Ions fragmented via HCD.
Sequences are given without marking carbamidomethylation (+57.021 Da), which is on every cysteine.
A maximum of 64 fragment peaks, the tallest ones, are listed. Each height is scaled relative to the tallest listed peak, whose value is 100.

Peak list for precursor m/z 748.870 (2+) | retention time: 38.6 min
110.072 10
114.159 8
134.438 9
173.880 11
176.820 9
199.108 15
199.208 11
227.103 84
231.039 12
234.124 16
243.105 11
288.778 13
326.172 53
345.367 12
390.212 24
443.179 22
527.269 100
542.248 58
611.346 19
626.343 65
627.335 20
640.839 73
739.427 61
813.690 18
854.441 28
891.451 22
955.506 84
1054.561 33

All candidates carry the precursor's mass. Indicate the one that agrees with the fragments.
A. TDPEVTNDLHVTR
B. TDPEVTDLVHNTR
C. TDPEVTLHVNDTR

B = TDPEVTDLVHNTR. Compare the matched b and y ions: 6 for A, 10 for B and 6 for C.

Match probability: 99%
Annotated peaks: 110.072 [imm. H], 199.108 [int. PE-CO], 227.103 [int. PE], 326.172 [int. PEV], 390.212 [y3], 443.179 [b4], 527.269 [y4], 542.248 [b5], 626.343 [y5], 640.839 [y11^2], 739.427 [y6], 854.441 [y7], 955.506 [y8], 1054.561 [y9]